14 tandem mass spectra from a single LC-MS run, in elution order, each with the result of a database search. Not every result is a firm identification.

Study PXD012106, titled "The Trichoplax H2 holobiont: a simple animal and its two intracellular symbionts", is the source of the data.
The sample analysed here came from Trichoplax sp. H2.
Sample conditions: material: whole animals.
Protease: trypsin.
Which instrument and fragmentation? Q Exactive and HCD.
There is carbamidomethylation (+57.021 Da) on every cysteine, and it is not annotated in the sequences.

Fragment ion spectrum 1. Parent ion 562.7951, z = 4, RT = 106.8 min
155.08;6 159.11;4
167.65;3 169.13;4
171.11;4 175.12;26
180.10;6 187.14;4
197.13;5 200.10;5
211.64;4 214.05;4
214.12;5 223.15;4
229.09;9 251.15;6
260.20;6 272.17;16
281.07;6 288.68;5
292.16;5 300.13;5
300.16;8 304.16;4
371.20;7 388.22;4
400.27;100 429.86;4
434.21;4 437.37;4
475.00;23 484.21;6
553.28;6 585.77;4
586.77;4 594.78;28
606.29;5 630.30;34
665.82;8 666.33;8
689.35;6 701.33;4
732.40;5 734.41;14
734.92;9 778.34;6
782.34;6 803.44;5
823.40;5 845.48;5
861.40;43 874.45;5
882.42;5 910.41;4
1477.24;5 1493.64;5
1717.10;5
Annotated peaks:
mz,ion
400.27,y3 +PRK
689.35,y6 +SSD
861.40,y8 +GD
594.78,y12^2
630.30,y13^2 +A
665.82,y14^2 +A
701.33,y15^2 +A
292.16,b2 +YK
845.48,b8
585.77,y12-H2O^2
171.11,int. LG
200.10,int. QA
214.12,int. NV
229.09,int. GGN
300.13,int. AGGN
Best candidate: YKQALLGAAAAGGNVGDSSDPRK via the M+2 peak, probability 0.90

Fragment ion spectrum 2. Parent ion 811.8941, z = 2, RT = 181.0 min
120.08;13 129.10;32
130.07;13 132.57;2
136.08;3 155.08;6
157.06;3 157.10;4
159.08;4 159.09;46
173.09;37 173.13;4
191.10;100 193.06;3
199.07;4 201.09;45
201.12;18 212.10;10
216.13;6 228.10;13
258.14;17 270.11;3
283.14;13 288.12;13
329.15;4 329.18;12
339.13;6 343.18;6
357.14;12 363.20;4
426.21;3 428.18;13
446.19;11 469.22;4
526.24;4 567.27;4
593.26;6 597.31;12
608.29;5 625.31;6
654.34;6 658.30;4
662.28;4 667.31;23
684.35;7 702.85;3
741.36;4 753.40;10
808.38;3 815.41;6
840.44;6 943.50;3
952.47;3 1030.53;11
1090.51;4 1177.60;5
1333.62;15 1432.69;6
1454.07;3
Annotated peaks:
mz,ion
191.10,y2 +TA
815.41,y8
943.50,y9 +K
1030.53,y10 +S
1177.60,y11 +F
201.09,b2 +AE
288.12,b3 +S
446.19,b5 +SA
593.26,b6 +F
808.38,b8 +SK
1090.51,b11 +PNA
1333.62,b13 +WG
667.31,b13^2
1432.69,b14 +V
329.18,y4-H2O
702.85,y14-H2O^2
270.11,b3-H2O
357.14,b4-H2O
428.18,b5-H2O
662.28,b7-H2O
658.30,b13-H2O^2
173.09,a2
129.10,int. GV-CO
157.10,int. GV
173.13,int. VT-CO
201.12,int. VT
212.10,int. PN
216.13,int. SK
258.14,int. GVT
283.14,int. PNA
343.18,int. WGV
363.20,int. FSK
469.22,int. PNAW
625.31,int. PNAWGV
120.08,F immonium
159.09,W immonium
Best candidate: AESSAFSKPNAWGVTA, probability 0.99

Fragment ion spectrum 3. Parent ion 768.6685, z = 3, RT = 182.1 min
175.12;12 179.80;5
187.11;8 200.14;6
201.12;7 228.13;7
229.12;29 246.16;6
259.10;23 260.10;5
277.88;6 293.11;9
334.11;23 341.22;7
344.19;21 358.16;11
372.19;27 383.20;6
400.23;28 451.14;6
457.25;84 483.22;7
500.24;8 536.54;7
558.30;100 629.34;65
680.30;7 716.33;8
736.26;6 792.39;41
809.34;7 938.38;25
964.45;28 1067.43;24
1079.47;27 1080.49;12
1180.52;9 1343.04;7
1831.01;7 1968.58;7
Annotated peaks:
mz,ion
175.12,y1 +R
400.23,y3 +PQ
457.25,y4 +G
558.30,y5 +T
629.34,y6 +A
792.39,y7 +Y
964.45,y9 +GD
1079.47,y10 +D
259.10,b3 +GSN
372.19,b4 +L
500.24,b5 +Q
383.20,y3-NH3
483.22,b5-NH3
344.19,a4
200.14,int. NL-CO
228.13,int. NL
293.11,int. YE
334.11,int. SMD
451.14,int. DGDY
Best candidate: GSNLQYESMDVDGDYATGPQR via the M+1 peak, probability 0.99

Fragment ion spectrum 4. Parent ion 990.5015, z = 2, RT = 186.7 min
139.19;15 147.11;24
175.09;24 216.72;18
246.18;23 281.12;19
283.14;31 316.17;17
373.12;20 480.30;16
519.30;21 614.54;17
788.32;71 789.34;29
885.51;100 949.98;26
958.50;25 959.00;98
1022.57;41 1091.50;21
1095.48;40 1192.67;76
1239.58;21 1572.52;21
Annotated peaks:
mz,ion
147.11,y1 +K
246.18,y2 +V
885.51,y8
1022.57,y9 +H
1192.67,y11 +GI
373.12,b4
788.32,b8
1095.48,b11 +GIH
958.50,p-CH4SO^2
Best candidate: AN[-17.0265]GM[+15.9949]TTNVGIHPSNVEIVK, probability 0.35

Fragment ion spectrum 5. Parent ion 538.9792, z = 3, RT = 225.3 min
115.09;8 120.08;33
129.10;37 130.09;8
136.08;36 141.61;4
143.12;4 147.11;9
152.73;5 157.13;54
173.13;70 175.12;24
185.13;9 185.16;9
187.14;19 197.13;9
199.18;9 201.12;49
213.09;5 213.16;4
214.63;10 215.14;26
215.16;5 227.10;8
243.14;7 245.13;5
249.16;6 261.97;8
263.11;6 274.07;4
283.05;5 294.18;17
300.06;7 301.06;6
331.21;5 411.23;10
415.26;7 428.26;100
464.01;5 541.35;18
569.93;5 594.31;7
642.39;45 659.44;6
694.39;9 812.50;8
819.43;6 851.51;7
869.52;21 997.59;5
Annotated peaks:
mz,ion
175.12,y1 +R
331.21,y3 +GV
428.26,y4 +P
214.63,y4^2
541.35,y5 +L
642.39,y6 +T
812.50,y8 +GL
869.52,y9 +G
997.59,y10 +Q
201.12,b2 +TV
415.26,b4 +IT
411.23,y4-NH3
851.51,y9-H2O
173.13,a2
185.16,int. VI-CO
187.14,int. IT-CO
197.13,int. IT-H2O
213.16,int. VI
215.14,int. IT
Best candidate: TVITTTQGGLTLPGVR via the M+1 peak, probability 0.99

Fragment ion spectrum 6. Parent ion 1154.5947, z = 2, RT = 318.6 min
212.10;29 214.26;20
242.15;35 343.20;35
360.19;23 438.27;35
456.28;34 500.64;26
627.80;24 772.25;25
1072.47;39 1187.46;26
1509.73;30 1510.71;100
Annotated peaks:
mz,ion
1072.47,y9
1187.46,y10 +N[+0.9840]
1510.71,y13 +PLL
242.15,b2 +IQ
343.20,b3 +T
456.28,b4 +L
438.27,b4-H2O
Best candidate: IQTLIGATPLLN[+0.9840]GEYTIDCSK, probability 0.90

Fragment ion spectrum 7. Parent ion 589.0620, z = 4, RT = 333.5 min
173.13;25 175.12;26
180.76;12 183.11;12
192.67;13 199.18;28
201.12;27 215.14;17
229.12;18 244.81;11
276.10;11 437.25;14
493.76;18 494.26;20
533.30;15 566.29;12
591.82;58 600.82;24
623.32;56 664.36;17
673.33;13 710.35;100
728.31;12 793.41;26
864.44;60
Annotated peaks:
mz,ion
175.12,y1 +R
437.25,y3 +VY
566.29,y4 +E
623.32,y5 +G
710.35,y6 +S
493.76,b9^2
600.82,b11^2 +IT
793.41,y14-NH3^2
591.82,b11-H2O^2
199.18,a2
173.13,int. TV-CO
183.11,int. TV-H2O
201.12,int. TV
215.14,int. IT
229.12,int. EV
494.26,b9^2 iso1
Best candidate: ILHEAEGHVITLETVSGEVYR via the M+1 peak, probability 0.90

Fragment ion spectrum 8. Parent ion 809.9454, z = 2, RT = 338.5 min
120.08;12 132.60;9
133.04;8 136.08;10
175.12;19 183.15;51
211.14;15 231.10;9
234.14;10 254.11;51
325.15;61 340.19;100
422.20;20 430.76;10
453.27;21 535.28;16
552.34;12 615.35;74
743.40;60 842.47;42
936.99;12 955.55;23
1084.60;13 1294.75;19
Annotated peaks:
mz,ion
175.12,y1 +R
615.35,y5
743.40,y6 +Q
842.47,y7 +V
955.55,y8 +L
1084.60,y9 +E
254.11,b3 +VN[-17.0265]G
325.15,b4 +A
422.20,b5 +P
535.28,b6 +L
183.15,int. PL-CO
211.14,int. PL
231.10,int. ET
340.19,int. PLE
453.27,int. PLEL
552.34,int. PLELV
Best candidate: VN[-17.0265]GAPLELVQPETLR, probability 0.70

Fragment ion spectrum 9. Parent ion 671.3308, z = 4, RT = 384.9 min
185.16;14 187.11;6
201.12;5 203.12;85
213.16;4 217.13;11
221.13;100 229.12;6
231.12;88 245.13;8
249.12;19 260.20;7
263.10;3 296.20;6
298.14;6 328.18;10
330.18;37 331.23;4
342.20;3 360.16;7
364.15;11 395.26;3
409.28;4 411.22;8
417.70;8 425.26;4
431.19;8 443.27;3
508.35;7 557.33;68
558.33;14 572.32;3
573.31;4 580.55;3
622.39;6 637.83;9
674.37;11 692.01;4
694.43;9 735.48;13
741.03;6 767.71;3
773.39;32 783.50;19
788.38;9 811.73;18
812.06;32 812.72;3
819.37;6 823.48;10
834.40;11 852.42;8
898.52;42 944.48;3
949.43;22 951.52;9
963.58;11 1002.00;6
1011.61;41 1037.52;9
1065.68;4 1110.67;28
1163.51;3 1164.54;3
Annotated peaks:
mz,ion
425.26,y3 +HIR
694.43,y6 +GVI
823.48,y7 +E
951.52,y8 +Q
573.31,y10^2 +GH
637.83,y11^2 +E
788.38,y14^2 +GED
852.42,y15^2 +K
944.48,y17^2 +AL
1002.00,y18^2 +D
1037.52,y19^2 +A
692.01,y19^3
741.03,y20^3 +F
773.39,y21^3 +P
811.73,y22^3 +D
249.12,b2 +TF
364.15,b3 +D
231.12,b2-H2O
221.13,a2
360.16,int. FDP
431.19,int. DPFA
812.06,y22^3 iso1
Best candidate: TFDPFADALKGEDEGHQEGVIHIR via the M+1 peak, probability 0.99

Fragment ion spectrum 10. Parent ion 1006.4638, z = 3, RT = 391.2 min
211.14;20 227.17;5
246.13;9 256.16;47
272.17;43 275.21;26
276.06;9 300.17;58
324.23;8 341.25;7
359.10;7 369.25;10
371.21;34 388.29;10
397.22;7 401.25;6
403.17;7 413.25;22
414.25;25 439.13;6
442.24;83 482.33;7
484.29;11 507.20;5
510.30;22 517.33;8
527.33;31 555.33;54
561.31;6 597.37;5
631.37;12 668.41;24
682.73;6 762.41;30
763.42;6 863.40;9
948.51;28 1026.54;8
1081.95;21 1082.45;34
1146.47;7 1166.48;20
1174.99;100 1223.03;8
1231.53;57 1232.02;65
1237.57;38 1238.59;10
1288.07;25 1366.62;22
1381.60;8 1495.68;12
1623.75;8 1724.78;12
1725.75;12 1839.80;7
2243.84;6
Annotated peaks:
mz,ion
275.21,y2 +KK
388.29,y3 +I
517.33,y4 +E
631.37,y5 +N
762.41,y6 +M
948.51,y8 +SV
1237.57,y10 +CE
1366.62,y11 +E
1495.68,y12 +E
1623.75,y13 +Q
1724.78,y14 +T
1839.80,y15 +D
1081.95,y17^2 +YC
1146.47,y18^2 +E
1174.99,y19^2 +G
1231.53,y20^2 +L
1288.07,y21^2 +L
256.16,b3 +AAI
442.24,b4 +W
555.33,b5 +L
668.41,b6 +L
1166.48,y19-NH3^2
1223.03,y20-NH3^2
414.25,a4
527.33,a5
227.17,int. LL
272.17,int. IW-CO
276.06,int. CD
300.17,int. IW
371.21,int. AIW
413.25,int. IWL
439.13,int. YCD
484.29,int. AIWL
1082.45,y17^2 iso1
Best candidate: AAIWLLGEYCDTQEECESVMNEIKK via the M+1 peak, probability 0.99

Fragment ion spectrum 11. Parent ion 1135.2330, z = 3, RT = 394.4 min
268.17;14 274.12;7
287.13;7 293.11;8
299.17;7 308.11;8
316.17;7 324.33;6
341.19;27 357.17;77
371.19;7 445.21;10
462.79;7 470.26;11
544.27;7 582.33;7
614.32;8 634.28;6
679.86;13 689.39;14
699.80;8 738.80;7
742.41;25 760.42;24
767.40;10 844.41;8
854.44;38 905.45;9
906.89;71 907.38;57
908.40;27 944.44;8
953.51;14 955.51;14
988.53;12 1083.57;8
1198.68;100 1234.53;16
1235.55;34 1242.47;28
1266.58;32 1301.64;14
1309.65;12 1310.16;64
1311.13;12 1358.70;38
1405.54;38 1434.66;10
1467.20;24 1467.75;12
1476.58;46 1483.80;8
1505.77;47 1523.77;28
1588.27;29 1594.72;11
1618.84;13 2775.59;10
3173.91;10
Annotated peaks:
mz,ion
742.41,y6
905.45,y7 +Y
1266.58,y10 +NSC
1594.72,y13 +NTI
1309.65,y22^2
357.17,b3 +VQE
470.26,b4 +I
1434.66,b25-H2O^2
1310.16,y22^2 iso1
Best candidate: VQEINAEPGTILHEYINTINSCYPEEIVR via the M+2 peak, probability 0.40; alternatively VQEIN[+0.9840]AEPGTILHEYINTINSCYPEEIVR via the M+1 peak, probability 0.25; alternatively VQEINAEPGTILHEYIN[+0.9840]TINSCYPEEIVR via the M+1 peak, probability 0.20

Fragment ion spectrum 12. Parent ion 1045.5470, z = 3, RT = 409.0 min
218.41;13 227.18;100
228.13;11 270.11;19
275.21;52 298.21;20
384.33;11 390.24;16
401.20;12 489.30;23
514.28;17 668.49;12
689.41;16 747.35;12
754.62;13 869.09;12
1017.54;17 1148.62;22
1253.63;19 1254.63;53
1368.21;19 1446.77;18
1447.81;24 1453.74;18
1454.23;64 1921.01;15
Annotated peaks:
mz,ion
275.21,y2 +KK
390.24,y3 +D
489.30,y4 +V
689.41,y6 +TV
1148.62,y10
1253.63,y22^2
1453.74,y26^2
227.18,b2 +II
298.21,b3 +A
514.28,b5 +TD
1017.54,y9-H2O
228.13,int. IN
401.20,int. IATD
Best candidate: IIATDLSEEQINEVMGQIITNMTVVDKK via the M+2 peak, probability 0.90

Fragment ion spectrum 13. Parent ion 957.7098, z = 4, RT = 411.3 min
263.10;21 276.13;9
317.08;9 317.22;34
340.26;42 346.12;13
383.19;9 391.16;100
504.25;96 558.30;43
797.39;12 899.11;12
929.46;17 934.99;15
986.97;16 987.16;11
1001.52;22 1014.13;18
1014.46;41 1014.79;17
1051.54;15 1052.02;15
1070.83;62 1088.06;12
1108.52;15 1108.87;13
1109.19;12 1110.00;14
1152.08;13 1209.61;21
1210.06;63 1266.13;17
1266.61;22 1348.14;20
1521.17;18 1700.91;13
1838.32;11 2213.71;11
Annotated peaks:
mz,ion
317.22,y3 +LGK
558.30,y10^2
929.46,y17^2
986.97,y18^2 +D
1110.00,y20^2 +MD
1210.06,y22^2 +SL
1266.61,y23^2 +L
1348.14,y24^2 +Y
1014.13,y27^3 +TED
1070.83,y29^3 +GI
1108.52,y30^3 +I
263.10,b2 +DF
391.16,b3 +Q
504.25,b4 +L
276.13,int. FQ
346.12,int. TED
1014.46,y27^3 iso1
Best candidate: DFQLIGITEDYLSLMDDGGEIRDDLRMPEGDLGK via the M+1 peak, probability 0.90

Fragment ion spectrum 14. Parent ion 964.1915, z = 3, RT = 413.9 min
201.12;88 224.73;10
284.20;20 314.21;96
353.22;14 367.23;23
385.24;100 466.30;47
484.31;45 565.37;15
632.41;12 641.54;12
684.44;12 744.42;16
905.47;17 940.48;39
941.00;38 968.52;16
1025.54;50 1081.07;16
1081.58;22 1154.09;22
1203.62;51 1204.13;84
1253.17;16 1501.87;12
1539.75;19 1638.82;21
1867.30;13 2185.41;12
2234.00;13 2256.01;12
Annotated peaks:
mz,ion
744.42,y7
968.52,y9 +SH
1081.58,y10 +L
1539.75,y14
1638.82,y15 +V
940.48,y18^2 +AGI
1025.54,y20^2 +GI
1154.09,y22^2 +EQ
1203.62,y23^2 +V
1253.17,y24^2 +V
201.12,b2 +TV
314.21,b3 +L
385.24,b4 +A
484.31,b5 +V
1081.07,y21-NH3^2
367.23,b4-H2O
466.30,b5-H2O
565.37,b6-H2O
284.20,int. VLA
Best candidate: TVLAVVEQGIAGIVAEEELSHAGQDILK via the M+1 peak, probability 0.90